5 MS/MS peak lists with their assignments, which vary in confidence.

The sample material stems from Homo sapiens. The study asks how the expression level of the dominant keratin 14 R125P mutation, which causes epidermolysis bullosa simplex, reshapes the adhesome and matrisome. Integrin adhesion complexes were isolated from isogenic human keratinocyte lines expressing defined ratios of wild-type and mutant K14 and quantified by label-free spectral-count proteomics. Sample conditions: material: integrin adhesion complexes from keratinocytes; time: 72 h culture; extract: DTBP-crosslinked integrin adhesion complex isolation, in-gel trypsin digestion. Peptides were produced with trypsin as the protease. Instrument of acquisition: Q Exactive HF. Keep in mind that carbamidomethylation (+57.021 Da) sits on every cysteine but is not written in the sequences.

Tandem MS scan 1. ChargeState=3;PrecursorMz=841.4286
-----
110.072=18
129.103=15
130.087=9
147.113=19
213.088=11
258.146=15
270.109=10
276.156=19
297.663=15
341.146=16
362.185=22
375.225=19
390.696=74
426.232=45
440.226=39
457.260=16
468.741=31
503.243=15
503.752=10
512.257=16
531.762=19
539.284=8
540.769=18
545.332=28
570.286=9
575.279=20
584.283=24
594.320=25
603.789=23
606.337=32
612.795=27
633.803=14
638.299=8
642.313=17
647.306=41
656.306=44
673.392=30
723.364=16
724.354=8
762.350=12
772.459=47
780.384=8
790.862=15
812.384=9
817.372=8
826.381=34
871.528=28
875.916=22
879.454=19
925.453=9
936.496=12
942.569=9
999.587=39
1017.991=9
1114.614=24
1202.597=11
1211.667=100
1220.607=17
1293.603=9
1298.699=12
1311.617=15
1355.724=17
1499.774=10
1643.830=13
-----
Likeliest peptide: no peptide assigned

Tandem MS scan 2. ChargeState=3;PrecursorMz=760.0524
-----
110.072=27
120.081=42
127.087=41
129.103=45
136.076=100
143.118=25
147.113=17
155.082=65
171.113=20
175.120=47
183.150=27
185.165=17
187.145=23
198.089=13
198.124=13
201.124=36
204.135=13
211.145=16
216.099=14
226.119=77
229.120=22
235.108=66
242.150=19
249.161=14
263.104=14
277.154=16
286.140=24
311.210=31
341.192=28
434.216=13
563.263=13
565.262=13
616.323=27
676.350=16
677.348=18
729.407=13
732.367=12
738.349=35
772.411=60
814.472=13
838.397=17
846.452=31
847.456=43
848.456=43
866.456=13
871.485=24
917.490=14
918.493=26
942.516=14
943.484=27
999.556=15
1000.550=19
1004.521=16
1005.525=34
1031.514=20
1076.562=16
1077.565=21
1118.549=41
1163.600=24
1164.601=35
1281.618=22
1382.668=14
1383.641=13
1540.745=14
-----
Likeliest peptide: no confident match

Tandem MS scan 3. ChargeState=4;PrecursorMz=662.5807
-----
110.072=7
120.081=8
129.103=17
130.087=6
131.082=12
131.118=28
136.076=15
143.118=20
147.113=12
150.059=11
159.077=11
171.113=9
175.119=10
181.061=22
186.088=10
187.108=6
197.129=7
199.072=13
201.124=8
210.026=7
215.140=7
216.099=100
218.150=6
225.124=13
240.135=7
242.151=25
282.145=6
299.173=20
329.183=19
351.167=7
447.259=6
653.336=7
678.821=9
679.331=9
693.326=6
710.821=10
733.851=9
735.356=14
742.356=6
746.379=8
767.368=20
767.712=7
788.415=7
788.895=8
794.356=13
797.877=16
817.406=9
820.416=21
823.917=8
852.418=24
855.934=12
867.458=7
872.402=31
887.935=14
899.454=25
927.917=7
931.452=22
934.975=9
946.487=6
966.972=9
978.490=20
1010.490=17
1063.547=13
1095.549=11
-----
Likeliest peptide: no confident match

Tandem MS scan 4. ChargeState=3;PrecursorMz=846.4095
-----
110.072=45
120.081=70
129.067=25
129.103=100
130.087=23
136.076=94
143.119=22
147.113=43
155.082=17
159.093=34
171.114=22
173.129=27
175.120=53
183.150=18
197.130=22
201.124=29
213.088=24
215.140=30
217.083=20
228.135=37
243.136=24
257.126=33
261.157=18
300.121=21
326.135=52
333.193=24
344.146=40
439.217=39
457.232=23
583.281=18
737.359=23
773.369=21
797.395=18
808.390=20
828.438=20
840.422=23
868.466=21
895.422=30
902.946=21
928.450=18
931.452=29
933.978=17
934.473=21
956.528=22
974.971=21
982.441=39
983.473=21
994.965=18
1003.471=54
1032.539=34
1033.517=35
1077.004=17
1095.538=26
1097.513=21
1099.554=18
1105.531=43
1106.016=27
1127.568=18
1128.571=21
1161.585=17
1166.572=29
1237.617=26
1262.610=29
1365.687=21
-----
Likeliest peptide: [+42.0106]-AETLSGLGDSGAAGAAALSSASSETGTR
Chance of being right: 90%
Mods: acetylation on the N-terminus | Formula: C101H169N31O45
Peak labels:
y1: 175.120
y3: 333.193
y7: 737.359
y8: 808.390
y9: 895.422
y10: 982.441
y11: 1095.538
y12: 1166.572
y13: 1237.617
y15: 1365.687
b3: 344.146
b4: 457.232
b3-H2O: 326.135
b4-H2O: 439.217
b6-H2O: 583.281
prec-H2O^3+: 840.422
int(GLG): 228.135
int(GAAG): 257.126

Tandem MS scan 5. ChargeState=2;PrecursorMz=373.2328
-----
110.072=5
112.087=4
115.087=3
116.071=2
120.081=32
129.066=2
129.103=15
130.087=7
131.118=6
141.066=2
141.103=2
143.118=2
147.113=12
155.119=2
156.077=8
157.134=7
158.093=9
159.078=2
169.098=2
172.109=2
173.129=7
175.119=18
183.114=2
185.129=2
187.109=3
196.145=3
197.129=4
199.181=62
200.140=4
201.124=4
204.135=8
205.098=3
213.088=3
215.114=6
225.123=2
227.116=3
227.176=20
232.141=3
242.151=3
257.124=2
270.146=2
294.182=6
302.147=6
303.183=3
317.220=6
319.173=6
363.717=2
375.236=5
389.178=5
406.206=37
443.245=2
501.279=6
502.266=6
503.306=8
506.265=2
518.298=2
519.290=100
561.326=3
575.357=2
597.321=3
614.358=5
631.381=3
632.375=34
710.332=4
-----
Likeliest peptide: ILLSSGR
Chance of being right: 95%
Mods: none | Formula: C32H60N10O10
Peak labels:
y1: 175.119
y2: 232.141
y3: 319.173
y4: 406.206
y5: 519.290
y6: 632.375
b2: 227.176
y1-NH3: 158.093
y2-NH3: 215.114
y3-NH3: 302.147
y4-NH3: 389.178
y5-H2O: 501.279
y5-NH3: 502.266
y6-H2O: 614.358
a2: 199.181
int(LS-CO): 173.129
int(LS-H2O): 183.114
int(LS): 201.124
imm(R-NH3): 112.087